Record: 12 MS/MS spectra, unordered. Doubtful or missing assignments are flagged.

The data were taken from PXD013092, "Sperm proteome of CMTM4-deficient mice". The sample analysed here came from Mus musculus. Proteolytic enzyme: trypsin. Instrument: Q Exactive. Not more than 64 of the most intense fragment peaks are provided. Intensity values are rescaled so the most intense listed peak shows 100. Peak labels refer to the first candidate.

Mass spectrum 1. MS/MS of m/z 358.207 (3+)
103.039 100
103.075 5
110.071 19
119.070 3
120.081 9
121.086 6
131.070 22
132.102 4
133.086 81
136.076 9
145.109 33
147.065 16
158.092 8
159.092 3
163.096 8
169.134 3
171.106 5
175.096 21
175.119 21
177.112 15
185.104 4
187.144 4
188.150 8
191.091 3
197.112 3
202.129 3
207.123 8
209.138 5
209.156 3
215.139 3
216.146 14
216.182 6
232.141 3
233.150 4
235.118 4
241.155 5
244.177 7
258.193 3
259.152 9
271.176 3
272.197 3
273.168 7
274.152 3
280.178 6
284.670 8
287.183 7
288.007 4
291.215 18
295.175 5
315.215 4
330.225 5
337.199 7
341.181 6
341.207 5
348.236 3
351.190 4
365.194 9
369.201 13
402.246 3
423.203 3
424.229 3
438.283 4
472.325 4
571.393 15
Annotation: nothing assigned
Peptide: no peptide assigned
Precursor neutral mass: 1071.599 Da

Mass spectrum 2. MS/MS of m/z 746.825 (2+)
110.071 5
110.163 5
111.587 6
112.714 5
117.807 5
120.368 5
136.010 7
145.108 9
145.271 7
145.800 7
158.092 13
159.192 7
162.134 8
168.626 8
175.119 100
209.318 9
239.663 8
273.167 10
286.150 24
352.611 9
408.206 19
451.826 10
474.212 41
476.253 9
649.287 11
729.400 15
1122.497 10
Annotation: nothing assigned
Peptide: none found
Precursor neutral mass: 1491.635 Da

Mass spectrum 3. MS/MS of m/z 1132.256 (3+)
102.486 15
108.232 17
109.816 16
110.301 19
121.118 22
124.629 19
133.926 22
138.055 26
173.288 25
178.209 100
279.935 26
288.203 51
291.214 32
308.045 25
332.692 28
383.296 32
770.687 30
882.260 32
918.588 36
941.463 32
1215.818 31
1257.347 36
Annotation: nothing assigned
Peptide: unidentified
Precursor neutral mass: 3393.746 Da

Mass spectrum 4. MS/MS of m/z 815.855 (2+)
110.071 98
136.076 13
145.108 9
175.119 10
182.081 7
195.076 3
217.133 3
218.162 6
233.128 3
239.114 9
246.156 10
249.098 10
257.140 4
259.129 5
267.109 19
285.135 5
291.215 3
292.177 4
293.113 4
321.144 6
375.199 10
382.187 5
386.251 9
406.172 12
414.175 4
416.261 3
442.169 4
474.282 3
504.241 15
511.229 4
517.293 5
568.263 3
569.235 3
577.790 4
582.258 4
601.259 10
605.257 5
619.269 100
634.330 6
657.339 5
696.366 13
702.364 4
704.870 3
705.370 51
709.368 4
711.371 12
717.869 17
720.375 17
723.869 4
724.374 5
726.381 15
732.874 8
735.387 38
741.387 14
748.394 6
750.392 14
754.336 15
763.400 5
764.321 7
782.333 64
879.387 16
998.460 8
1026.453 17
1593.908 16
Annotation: nothing assigned
Peptide: unknown
Precursor neutral mass: 1629.695 Da

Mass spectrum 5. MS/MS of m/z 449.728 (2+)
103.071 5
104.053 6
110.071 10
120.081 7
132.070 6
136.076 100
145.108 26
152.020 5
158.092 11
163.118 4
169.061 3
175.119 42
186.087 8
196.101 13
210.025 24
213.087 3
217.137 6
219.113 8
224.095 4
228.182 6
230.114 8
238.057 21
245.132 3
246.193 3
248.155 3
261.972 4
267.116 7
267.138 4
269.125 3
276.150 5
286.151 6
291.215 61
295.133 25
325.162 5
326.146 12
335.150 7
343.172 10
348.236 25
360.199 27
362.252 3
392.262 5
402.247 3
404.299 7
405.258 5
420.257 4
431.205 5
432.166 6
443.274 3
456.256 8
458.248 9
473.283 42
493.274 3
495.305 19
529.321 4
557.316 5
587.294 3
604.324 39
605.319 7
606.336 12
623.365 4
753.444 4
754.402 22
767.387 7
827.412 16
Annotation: nothing assigned
Peptide: no peptide assigned
Precursor neutral mass: 897.441 Da

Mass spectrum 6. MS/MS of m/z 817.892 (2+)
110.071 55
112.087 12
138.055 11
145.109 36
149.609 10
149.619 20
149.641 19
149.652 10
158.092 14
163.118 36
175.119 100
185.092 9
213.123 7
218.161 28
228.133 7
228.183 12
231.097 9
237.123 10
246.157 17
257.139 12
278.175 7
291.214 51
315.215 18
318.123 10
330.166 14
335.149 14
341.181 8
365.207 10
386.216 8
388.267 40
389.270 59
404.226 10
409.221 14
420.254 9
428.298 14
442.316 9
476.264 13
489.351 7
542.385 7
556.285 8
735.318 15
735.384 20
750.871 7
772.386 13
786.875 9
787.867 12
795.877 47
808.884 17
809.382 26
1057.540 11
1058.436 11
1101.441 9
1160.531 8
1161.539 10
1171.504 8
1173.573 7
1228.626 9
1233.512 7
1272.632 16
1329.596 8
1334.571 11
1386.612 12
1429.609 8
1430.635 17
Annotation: nothing assigned
Peptide: no confident match
Precursor neutral mass: 1633.769 Da

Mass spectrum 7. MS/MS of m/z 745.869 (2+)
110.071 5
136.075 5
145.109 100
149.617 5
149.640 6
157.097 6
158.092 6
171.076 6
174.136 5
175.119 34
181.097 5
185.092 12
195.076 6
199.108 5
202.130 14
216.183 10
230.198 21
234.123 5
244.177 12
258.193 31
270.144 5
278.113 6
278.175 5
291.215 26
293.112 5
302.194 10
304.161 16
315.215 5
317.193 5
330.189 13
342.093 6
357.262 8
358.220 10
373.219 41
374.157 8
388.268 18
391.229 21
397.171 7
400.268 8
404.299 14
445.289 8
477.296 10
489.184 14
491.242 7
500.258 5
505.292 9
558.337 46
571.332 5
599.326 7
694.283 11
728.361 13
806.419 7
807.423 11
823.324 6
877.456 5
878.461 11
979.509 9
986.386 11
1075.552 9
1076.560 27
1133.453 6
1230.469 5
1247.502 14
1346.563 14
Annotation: nothing assigned
Peptide: no peptide assigned
Precursor neutral mass: 1489.723 Da

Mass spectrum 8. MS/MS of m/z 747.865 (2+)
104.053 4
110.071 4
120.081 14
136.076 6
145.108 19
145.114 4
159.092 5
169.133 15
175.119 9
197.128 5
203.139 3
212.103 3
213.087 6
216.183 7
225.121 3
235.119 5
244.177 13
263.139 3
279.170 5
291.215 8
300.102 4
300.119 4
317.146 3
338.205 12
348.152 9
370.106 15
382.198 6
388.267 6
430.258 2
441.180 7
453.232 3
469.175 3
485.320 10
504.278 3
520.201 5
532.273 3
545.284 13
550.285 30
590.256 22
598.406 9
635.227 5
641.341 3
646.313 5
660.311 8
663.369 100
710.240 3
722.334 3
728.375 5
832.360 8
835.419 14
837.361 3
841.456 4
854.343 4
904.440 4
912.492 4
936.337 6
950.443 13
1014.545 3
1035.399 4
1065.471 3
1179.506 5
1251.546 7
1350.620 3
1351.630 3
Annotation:
175.119 y1 +R
950.443 y8
1065.471 y9 +D
1251.546 y10 +W
244.177 b1 +[iTRAQ4plex]-V
430.258 b2 +W
545.284 b3 +D
832.360 y7-NH3
216.183 a1
159.092 immonium W
145.108 intact tag
Peptide: [iTRAQ4plex]-VWDTTAGRC[Carbamidomethyl]ER
How sure: 0.55
Precursor neutral mass: 1493.715 Da

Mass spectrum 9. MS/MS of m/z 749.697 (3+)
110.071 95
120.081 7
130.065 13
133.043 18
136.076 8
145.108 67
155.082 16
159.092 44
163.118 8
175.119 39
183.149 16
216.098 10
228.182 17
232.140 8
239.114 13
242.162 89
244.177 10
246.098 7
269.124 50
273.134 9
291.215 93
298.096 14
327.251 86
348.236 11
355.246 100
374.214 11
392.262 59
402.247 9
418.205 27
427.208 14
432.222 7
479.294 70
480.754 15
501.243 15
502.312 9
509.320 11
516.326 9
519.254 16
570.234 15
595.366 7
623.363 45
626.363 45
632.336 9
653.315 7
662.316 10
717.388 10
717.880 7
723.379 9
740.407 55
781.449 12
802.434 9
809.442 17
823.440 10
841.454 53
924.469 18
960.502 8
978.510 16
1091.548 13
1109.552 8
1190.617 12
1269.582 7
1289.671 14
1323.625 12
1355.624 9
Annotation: nothing assigned
Peptide: no peptide assigned
Precursor neutral mass: 2246.069 Da

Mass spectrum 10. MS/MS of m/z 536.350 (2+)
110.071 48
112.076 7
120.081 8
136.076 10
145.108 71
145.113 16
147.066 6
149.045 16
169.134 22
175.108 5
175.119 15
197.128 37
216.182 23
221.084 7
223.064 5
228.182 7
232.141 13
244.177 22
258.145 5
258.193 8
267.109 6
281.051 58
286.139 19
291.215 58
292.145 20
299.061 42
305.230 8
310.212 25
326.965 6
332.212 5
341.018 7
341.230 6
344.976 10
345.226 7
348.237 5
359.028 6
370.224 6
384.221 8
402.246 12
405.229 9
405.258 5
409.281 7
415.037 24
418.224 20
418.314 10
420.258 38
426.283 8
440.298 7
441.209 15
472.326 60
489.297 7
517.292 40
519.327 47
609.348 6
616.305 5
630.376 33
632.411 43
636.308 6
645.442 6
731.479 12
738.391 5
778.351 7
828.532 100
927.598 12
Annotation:
291.215 y1 +K[iTRAQ4plex]
420.258 y2 +E
519.327 y3 +V
632.411 y4 +I
731.479 y5 +V
828.532 y6 +P
244.177 b1 +[iTRAQ4plex]-V
341.230 b2 +P
440.298 b3 +V
402.246 y2-H2O
216.182 a1
310.212 PVI internal
409.281 PVIV internal
145.108 intact tag
Peptide: [iTRAQ4plex]-VPVIVEK[iTRAQ4plex]
How sure: 0.85
Monoisotopic mass: 1070.6943 Da
Cleavages seen: 6 of 6
Precursor neutral mass: 1070.685 Da
Order taken from the database: none

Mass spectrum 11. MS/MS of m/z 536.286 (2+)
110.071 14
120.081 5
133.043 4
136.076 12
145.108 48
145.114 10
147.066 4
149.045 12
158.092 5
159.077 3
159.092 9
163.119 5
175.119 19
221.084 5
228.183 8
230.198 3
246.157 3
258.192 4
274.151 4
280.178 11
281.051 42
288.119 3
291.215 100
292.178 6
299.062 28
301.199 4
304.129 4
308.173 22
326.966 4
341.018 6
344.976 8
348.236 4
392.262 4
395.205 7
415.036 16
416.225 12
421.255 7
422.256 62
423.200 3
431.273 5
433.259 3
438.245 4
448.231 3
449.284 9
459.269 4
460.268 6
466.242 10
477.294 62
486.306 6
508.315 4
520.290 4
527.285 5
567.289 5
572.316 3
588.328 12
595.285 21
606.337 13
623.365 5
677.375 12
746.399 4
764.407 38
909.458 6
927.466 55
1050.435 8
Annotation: nothing assigned
Peptide: no confident match
Precursor neutral mass: 1070.557 Da

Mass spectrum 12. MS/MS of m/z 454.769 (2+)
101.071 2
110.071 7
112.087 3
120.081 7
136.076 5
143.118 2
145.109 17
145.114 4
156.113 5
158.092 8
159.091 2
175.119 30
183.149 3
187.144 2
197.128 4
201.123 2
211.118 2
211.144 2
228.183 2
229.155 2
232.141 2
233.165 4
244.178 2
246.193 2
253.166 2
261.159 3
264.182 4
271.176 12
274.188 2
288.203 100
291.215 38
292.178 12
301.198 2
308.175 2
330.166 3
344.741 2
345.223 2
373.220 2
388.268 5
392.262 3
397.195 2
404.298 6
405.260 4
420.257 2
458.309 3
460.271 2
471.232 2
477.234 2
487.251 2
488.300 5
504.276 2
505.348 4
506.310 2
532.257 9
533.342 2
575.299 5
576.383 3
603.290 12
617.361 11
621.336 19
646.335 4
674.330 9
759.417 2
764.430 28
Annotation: nothing assigned
Peptide: unidentified
Precursor neutral mass: 907.523 Da